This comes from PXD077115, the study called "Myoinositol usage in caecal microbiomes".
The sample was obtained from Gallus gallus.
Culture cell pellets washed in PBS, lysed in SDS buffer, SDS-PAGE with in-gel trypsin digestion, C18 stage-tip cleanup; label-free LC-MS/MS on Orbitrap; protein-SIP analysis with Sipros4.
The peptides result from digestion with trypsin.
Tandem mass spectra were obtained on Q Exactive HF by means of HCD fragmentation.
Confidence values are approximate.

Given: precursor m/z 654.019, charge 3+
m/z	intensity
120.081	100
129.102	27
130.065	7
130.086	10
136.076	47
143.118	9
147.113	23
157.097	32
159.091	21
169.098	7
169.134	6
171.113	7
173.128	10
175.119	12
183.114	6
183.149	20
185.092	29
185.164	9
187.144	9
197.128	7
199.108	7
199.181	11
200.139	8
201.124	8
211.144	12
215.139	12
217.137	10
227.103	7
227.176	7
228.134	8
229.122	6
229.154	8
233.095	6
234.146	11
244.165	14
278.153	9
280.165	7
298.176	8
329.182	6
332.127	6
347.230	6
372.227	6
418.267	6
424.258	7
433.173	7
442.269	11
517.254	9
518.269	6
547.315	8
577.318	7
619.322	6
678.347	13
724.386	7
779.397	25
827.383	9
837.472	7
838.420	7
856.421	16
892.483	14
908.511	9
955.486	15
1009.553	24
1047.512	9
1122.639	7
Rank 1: WPLATGTEVLLTMEAISK [99%]
Formula: C89H146N20O27S | Share of listed intensity explained: 27% | Precursor neutral mass: 1959.035 Da | Order not fixed by the main ion series: W1-E8
Identified fragments:
120.081	100	?
129.102	27	y(1)-H2O
130.065	7	?
130.086	10	y(1)-NH3
136.076	47	?
143.118	9	?
147.113	23	y(1)
157.097	32	?
159.091	21	imm(W)
169.098	7	?
169.134	6	?
171.113	7	?
173.128	10	?
175.119	12	?
183.114	6	?
183.149	20	?
185.092	29	?
185.164	9	?
187.144	9	?
197.128	7	?
199.108	7	?
199.181	11	?
200.139	8	?
201.124	8	y(4)-NH3++
211.144	12	?
215.139	12	?
217.137	10	?
227.103	7	?
227.176	7	?
228.134	8	?
229.122	6	?
229.154	8	?
233.095	6	?
234.146	11	y(2)
244.165	14	?
278.153	9	?
280.165	7	?
298.176	8	?
329.182	6	?
332.127	6	int. MEA
347.230	6	y(3)
372.227	6	?
418.267	6	y(4)
424.258	7	?
433.173	7	int. TMEA
442.269	11	?
517.254	9	?
518.269	6	?
547.315	8	y(5)
577.318	7	?
619.322	6	?
678.347	13	y(6)
724.386	7	?
779.397	25	y(7)
827.383	9	?
837.472	7	?
838.420	7	b(8)-H2O
856.421	16	b(8)
892.483	14	y(8)
908.511	9	?
955.486	15	b(9)
1009.553	24	?
1047.512	9	?
1122.639	7	?